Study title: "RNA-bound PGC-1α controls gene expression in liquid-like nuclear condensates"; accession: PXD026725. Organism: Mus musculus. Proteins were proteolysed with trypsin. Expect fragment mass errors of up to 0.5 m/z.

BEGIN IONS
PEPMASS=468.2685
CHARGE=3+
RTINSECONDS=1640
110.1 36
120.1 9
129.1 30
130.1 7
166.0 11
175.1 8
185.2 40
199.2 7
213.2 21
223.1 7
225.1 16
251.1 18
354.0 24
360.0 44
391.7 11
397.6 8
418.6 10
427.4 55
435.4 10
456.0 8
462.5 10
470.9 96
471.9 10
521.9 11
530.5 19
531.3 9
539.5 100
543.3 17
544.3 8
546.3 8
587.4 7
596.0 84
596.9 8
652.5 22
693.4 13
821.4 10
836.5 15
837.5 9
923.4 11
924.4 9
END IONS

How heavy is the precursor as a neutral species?
1401.784 Da, i.e. (m/z − 1.00728) × 3.

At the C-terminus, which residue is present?
Arginine (R).

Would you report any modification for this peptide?
No, there is none to report.

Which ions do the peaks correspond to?
y1 +R = 175.1, y5 = 543.3, y8^2+ +PGR = 427.4, y9^2+ +S = 470.9, y10^2+ +H = 539.5, y10^3+ = 360.0, y11^2+ +L = 596.0, y11^3+ = 397.6, y12^2+ +L = 652.5, b2 +VL = 213.2, y8-NH3 = 836.5, y9-NH3 = 923.4, y10-H2O^2+ = 530.5, a2 = 185.2, y12^3+ or a4 = 435.4, immonium H = 110.1, y5 13C = 544.3, y8-NH3 13C = 837.5

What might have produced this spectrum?
VLLHSPGRPSSPR
Match probability: 0.99

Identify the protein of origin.
PDZ and LIM domain protein 2 (Pdlim2, Q8R1G6), residues 195 to 207.

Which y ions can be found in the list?
y1, y5, y8, y9, y10, y11 and y12.

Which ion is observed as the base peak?
You are looking at y10^2+ at m/z 539.5, which corresponds to the last 10 residues (HSPGRPSSPR), charge 2+.